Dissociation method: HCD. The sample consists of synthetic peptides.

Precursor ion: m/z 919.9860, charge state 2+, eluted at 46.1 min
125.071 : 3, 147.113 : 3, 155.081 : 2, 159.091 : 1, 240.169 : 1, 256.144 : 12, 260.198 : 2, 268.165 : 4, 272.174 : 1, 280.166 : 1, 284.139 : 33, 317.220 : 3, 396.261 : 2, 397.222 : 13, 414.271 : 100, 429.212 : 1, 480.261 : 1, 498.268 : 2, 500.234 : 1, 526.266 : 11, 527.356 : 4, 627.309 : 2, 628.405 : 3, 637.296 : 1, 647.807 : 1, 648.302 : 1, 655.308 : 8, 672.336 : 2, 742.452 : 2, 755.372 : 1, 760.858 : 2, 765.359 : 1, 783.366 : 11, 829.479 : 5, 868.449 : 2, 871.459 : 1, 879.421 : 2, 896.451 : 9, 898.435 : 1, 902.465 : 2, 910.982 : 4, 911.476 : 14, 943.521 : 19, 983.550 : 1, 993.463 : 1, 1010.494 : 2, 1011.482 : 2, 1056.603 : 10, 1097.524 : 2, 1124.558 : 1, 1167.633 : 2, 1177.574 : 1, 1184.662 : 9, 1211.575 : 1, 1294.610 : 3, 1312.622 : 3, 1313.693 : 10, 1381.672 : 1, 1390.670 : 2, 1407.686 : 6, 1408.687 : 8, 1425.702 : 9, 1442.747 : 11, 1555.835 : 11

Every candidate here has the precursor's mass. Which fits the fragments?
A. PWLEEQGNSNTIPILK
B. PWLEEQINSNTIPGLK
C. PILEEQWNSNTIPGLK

It is B, PWLEEQINSNTIPGLK. Matching b and y ions: 13 for A, 25 for B and 16 for C.

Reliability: confident
Marked peaks:
mz,ion
147.113,y(1)+
155.081,PG internal
159.091,W immonium
256.144,a(2)+
260.198,y(2)+
268.165,IPG internal
284.139,b(2)+
317.220,y(3)+
396.261,y(4)-H2O+
397.222,b(3)+
414.271,y(4)+
429.212,WLE internal
498.268,a(4)+
500.234,LEEQ internal
526.266,b(4)+
527.356,y(5)+
627.309,a(5)+
628.405,y(6)+
637.296,b(5)-H2O+
655.308,b(5)+
742.452,y(7)+
755.372,a(6)+
765.359,b(6)-H2O+
783.366,b(6)+
829.479,y(8)+
871.459,y(15)++
879.421,b(7)-NH3+
896.451,b(7)+
910.982,precursor-H2O++
911.476,precursor-NH3++
943.521,y(9)+
993.463,b(8)-NH3+
1010.494,b(8)+
1056.603,y(10)+
1097.524,b(9)+
1167.633,y(11)-NH3+
1184.662,y(11)+
1211.575,b(10)+
1294.610,b(11)-H2O+
1312.622,b(11)+
1407.686,b(12)-H2O+
1408.687,b(12)-NH3+
1425.702,b(12)+
1442.747,y(13)+
1555.835,y(14)+